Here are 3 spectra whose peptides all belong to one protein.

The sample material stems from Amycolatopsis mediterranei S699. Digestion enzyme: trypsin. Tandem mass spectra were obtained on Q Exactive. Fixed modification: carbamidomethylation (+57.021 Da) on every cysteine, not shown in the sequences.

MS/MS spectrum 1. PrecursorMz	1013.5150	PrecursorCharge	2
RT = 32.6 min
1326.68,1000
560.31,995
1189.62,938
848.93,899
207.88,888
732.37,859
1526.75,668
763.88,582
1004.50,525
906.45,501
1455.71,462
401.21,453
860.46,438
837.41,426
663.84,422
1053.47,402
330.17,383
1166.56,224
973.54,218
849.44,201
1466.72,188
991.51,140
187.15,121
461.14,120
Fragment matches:
mz,ion
187.15,a2
330.17,b3
401.21,b4
560.31,y5
663.84,y12^2+
732.37,y7
763.88,y14^2+
837.41,b8
848.93,y16^2+
860.46,y8
906.45,y17^2+
973.54,y9
1004.50,p-18^2+
1053.47,b10
1166.56,b11
1189.62,y11
1326.68,y12
1455.71,y13
1466.72,b14
1526.75,y14
Shortlist: {"TLDAVAEHSELKGDQVTGR": "99%"}

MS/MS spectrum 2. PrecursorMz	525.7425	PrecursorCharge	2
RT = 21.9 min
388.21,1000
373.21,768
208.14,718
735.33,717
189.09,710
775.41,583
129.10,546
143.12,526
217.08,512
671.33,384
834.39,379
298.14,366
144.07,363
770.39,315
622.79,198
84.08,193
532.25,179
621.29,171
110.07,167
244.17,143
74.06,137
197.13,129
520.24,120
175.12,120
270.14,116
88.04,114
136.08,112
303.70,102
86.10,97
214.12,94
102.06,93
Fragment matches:
mz,ion
74.06,Imm-T
84.08,Imm-K-17
88.04,a1
102.06,Imm-E
129.10,y1-18
189.09,a2
217.08,b2
298.14,b3-18
373.21,y3
520.24,y4
621.29,y5
671.33,y6-64
735.33,y6
834.39,y7
Shortlist: {"DTVNTM[Oxidation]PEK": "99%"}

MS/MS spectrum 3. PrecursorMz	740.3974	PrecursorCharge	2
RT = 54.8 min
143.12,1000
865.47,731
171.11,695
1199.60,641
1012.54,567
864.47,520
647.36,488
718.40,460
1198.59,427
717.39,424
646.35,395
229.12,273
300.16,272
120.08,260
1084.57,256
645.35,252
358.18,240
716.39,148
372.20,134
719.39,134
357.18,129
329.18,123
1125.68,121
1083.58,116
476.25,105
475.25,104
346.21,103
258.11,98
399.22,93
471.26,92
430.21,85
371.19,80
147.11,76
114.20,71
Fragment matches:
mz,ion
120.08,Imm-F
143.12,a2
147.11,y1
171.11,b2
300.16,internal-IDA
329.18,y3-17
346.21,y3
371.19,internal-LEQ
399.22,b4
475.25,y4
645.35,y6
716.39,y7
Shortlist: {"AVIDAFFAGLEQAK": "99%"}

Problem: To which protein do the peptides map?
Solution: Transaldolase (tal, A0A9R0NVB3).

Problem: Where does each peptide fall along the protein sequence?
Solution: AVIDAFFAGLEQAK (175-188), DTVNTMPEK (290-298), TLDAVAEHSELKGDQVTGR (299-317).

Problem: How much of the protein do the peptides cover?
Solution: They cover 11% of the protein, 42 of its 370 residues.